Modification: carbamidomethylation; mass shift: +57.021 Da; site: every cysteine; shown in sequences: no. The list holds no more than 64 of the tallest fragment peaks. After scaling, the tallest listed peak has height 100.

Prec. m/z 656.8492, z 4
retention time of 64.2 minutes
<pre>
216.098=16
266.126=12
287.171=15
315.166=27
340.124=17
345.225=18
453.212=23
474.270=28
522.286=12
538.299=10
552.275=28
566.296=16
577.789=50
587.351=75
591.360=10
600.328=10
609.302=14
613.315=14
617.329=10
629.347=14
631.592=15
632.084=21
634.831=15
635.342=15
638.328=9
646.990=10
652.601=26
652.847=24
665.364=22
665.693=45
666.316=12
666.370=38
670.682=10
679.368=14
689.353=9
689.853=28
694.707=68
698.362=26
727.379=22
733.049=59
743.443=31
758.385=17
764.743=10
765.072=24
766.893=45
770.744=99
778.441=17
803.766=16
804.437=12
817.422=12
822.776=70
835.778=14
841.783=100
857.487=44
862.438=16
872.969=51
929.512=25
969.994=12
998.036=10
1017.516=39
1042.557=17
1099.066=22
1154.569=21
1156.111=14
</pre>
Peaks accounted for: 345.225 -> y3, 474.270 -> y4, 587.351 -> y5, 743.443 -> y7, 857.487 -> y8, 1017.516 -> y9, 1154.569 -> y10, 577.789 -> y10++, 698.362 -> y12++, 766.893 -> y13++, 872.969 -> y15++, 929.512 -> y16++, 998.036 -> y17++, 665.693 -> y17+++, 694.707 -> y18+++, 1099.066 -> y19++, 733.049 -> y19+++, 770.744 -> y20+++, 803.766 -> y21+++, 822.776 -> y22+++, 617.329 -> y22++++, 841.783 -> y23+++, 631.592 -> y23++++, 216.098 -> b3, 315.166 -> b4, 679.368 -> b13++, 804.437 -> b15++, 969.994 -> b18++, 646.990 -> b18+++, 817.422 -> b23+++, 689.353 -> y12-H2O++, 689.853 -> y12-NH3++, 758.385 -> y13-NH3++, 862.438 -> b9-H2O, 287.171 -> a4, 266.126 -> internal-HQ, 340.124 -> internal-DSH, 453.212 -> internal-LDSH
Suggested sequence: TGGVLDSHLVLHQLHCNGVLEGIR, probability 99%
Mods: only the fixed ones
Formula: C113H186N36O34S
Precursor error: +0.9 ppm
Neutral mass: 2623.368 Da
Stretches of unproven order: V10-L11, G22-I23

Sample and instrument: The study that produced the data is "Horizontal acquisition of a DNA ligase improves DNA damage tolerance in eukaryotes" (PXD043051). The biological source of the sample is Adineta vaga. Experimental condition: material: whole animal soluble protein extract. Enzyme: trypsin. Acquisition was done on timsTOF Pro.